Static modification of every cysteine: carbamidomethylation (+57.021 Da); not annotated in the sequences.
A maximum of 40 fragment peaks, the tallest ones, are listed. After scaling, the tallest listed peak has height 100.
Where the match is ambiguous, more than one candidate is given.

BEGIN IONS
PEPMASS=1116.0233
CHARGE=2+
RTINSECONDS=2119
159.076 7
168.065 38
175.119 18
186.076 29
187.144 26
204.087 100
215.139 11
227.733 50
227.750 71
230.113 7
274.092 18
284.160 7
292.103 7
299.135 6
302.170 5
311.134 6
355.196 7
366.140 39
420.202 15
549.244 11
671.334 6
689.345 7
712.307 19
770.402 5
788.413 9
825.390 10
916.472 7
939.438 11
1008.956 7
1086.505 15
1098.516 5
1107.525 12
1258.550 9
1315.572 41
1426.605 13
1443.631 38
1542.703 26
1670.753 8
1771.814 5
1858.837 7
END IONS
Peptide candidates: {"TISASTQVQGGDFNLYENMR": "99%"}
Elemental formula: C94H147N27O34S; Monoisotopic mass: 2230.0324 Da; Error: -0.2 ppm; Bond coverage: 16 of 19; Precursor neutral mass: 2230.032 Da; Order not fixed by the main ion series: T1-I2, G11-D12, N18-M19
What each peak is: internal-SA = 159.076, y1 = 175.119, a2 = 187.144, b2 = 215.139, internal-TQ = 230.113, b3-H2O = 284.160, b3 = 302.170, b4-H2O = 355.196, y3 = 420.202, y4 = 549.244, b7-H2O = 671.334, b7 = 689.345, y5 = 712.307, b8-H2O = 770.402, b8 = 788.413, y6 = 825.390, b9 = 916.472, y7 = 939.438, y18²⁺ = 1008.956, y8 = 1086.505, y10 = 1258.550, y11 = 1315.572, y12-NH3 = 1426.605, y12 = 1443.631, y13 = 1542.703, y14 = 1670.753, y15 = 1771.814, y16 = 1858.837

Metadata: The digest was prepared with trypsin. Fragmentation method: HCD.